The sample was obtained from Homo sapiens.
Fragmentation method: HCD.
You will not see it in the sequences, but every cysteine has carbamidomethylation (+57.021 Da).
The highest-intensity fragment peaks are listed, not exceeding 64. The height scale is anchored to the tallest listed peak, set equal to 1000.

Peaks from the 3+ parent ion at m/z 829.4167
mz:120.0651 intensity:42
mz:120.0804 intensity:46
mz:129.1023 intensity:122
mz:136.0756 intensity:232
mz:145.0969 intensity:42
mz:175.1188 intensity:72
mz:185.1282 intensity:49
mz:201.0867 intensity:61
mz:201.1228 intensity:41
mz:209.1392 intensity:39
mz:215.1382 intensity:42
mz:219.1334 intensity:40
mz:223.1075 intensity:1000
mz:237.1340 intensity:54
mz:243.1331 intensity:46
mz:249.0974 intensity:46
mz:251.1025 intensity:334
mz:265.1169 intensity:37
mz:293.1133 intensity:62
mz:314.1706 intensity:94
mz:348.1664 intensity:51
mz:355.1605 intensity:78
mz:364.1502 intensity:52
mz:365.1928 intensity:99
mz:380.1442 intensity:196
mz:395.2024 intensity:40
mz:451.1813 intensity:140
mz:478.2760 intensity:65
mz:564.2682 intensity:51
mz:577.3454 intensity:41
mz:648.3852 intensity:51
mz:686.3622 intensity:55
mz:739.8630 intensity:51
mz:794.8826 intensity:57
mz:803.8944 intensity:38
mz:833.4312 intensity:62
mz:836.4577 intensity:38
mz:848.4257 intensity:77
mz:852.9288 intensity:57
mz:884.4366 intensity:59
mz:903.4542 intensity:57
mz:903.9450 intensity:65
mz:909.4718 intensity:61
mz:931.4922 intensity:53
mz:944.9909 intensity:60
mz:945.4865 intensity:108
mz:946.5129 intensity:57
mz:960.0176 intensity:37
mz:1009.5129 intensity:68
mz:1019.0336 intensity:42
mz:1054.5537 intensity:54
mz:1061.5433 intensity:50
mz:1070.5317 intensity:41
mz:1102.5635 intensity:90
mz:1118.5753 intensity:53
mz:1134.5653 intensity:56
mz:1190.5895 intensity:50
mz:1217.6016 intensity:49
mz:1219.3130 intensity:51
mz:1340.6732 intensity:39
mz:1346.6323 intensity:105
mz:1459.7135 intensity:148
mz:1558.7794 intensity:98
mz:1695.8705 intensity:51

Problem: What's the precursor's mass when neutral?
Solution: 2485.228 Da; that is (m/z − 1.00728) times 3.

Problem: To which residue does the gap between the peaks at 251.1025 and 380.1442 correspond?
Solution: That is a gap of 129.0417, so it matches glutamate (E) (residue mass 129.0426).

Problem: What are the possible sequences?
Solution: SYEALVQHVIEDHERIGYQVT
Certainty: confident, 99%
Alternatives: -

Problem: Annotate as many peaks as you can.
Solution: [(120.07, "y1"), (136.08, "imm. Y"), (185.13, "int. AL"), (201.09, "int. EA"), (201.12, "y2-H2O"), (209.14, "int. HV-CO"), (215.14, "int. IE-CO"), (219.13, "y2"), (223.11, "a2"), (237.13, "int. HV"), (243.13, "int. IE"), (251.10, "b2"), (265.12, "int. YE-CO"), (293.11, "int. YE"), (314.17, "int. EAL"), (364.15, "int. YEA"), (365.19, "int. VQH"), (380.14, "b3"), (451.18, "b4"), (478.28, "int. LVQH"), (564.27, "b5"), (836.46, "y7"), (848.43, "y14++"), (903.45, "y15-H2O++"), (903.95, "b15++"), (1009.51, "b9-H2O"), (1070.53, "b18++"), (1102.56, "y9"), (1118.58, "y19++"), (1134.57, "b19++"), (1217.60, "y10"), (1346.63, "y11"), (1459.71, "y12"), (1558.78, "y13"), (1695.87, "y14")]

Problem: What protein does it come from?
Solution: Activity-dependent neuroprotector homeobox protein (ADNP, Q9H2P0), residues 232 to 252.

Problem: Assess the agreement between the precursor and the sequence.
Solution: The calculated m/z equals 829.4152; accordingly, the error equals +1.8 ppm.